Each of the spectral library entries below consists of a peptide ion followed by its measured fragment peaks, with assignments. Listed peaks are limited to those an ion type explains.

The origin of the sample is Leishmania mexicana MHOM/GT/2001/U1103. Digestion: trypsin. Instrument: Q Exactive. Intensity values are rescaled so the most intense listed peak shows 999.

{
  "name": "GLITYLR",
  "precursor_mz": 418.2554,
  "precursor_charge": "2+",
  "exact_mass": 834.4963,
  "peakList": {"74.061": [15, "T immonium"], "86.097": [999, "L/I immonium"], "136.076": [48, "Y immonium"], "143.118": [355, "a2"], "158.093": [19, "y1-NH3"], "171.113": [67, "b2"], "175.119": [156, "y1"], "271.176": [50, "y2-NH3"], "288.203": [29, "y2"], "451.266": [88, "y3"], "552.315": [280, "y4"], "665.400": [108, "y5"]}
}
Probability: 99%

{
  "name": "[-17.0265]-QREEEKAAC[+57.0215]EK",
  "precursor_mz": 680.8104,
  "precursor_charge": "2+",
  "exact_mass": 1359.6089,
  "peakList": {"129.103": [999, "y1-H2O"], "130.087": [450, "y1-NH3"], "133.043": [252, "C(cam) immonium"], "147.113": [674, "y1"], "258.145": [639, "y2-H2O"], "268.141": [210, "b2"], "276.157": [344, "y2"], "290.080": [129, "C[+57.0215]E internal"], "418.699": [250, "b7-H2O++"], "436.187": [624, "y3"], "507.224": [425, "y4"], "526.224": [264, "b4"], "578.258": [315, "y5"], "607.758": [57, "b10++"], "655.269": [612, "b5"], "671.805": [510, "precursor-H2O++"], "672.302": [987, "precursor-NH3++"], "783.365": [530, "b6"], "836.392": [176, "b7-H2O"], "854.405": [330, "b7"], "897.448": [319, "a8"], "925.442": [538, "b8"], "1186.522": [55, "a10"], "1214.526": [193, "b10"]}
}
Probability: 99%